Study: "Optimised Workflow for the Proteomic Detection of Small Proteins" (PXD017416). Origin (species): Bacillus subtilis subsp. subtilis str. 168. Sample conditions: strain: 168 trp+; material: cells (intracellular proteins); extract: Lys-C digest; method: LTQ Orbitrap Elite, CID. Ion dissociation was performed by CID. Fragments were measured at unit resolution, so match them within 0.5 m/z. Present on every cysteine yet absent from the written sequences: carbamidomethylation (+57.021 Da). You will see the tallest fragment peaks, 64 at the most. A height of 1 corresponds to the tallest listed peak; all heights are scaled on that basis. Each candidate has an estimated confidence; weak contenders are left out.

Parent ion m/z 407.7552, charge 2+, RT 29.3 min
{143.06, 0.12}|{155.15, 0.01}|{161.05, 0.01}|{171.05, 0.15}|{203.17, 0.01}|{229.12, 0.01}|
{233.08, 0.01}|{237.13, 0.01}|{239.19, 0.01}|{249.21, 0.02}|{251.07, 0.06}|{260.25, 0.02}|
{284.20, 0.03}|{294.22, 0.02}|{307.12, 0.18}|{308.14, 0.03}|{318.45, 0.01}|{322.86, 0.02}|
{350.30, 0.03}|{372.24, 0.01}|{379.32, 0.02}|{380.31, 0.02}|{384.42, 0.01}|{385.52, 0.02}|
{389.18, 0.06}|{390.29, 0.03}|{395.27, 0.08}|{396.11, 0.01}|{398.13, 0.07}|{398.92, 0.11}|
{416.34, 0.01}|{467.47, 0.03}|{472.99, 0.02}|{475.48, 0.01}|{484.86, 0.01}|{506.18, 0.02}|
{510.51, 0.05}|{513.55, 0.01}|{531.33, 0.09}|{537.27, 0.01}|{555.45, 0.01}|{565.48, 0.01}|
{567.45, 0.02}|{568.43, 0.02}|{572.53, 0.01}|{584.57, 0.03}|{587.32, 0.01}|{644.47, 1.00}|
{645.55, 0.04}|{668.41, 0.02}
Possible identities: {"AVIDGVIK": "99%"}
Monoisotopic mass: 813.4960 Da
Intensity explained: 58%
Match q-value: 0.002
Measured neutral mass: 813.496 Da
Order taken from the database: A1-V2, D4-K8
Interpreted peaks: 143.06 = a2 | 171.05 = b2 | 284.20 = b3 | 322.86 = y6++ | 398.92 = prec-H2O++ | 531.33 = y5 | 644.47 = y6 | 645.55 = y6 M+1